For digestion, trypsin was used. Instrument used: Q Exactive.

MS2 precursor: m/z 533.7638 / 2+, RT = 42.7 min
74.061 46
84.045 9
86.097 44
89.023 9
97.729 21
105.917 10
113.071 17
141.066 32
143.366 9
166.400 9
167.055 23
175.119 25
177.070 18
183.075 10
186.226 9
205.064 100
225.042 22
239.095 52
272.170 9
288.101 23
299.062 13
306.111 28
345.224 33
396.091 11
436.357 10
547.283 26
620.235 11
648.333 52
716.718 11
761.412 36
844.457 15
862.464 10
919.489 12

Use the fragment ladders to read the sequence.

Taking the precursor at m/z 533.7638 with its charge of 2+, we get a neutral mass of 1065.513 Da.

y ladder as read from the C-terminus, with water plus a proton (19.018) as the base:
y1 175.119: +156.101 = R
y3 345.224: +170.105 = a gap (could be A + V, or G + L/I, in either order)
y5 547.283: +202.059 = a gap (could be A + M, or D + S, in either order)
y6 648.333: +101.050 = T
y7 761.412: +113.079 = L/I
y8 862.464: +101.052 = T
y9 919.489: +57.025 = G
What remains between the final y ion and the whole peptide (MH+)? 147.03 = M(+15.99)

b ladder as read from the N-terminus, with a proton (1.007) as the base:
b2 205.064: +204.057 = a gap (could be G + M(+15.99), in either order)
b3 306.111: +101.047 = T

These singly charged ions give only part of the sequence: M(ox)GTLT[202.059][170.105]R. L is written for L/I.

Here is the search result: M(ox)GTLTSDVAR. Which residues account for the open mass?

Gap 202.059 -> SD (202.059)
Gap 170.105 -> VA (170.106)
Its calculated mass is 1065.512 Da, and the precursor gives 1065.513.

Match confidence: 99%
Fragment matches:
mz,ion
205.064,b2
648.333,y6
74.061,imm. T
86.097,imm. L/I
761.412,y7
345.224,y3
141.066,b2-CH4SO
306.111,b3
547.283,y5
175.119,y1
288.101,b3-H2O
177.070,a2
844.457,y8-H2O
919.489,y9
862.464,y8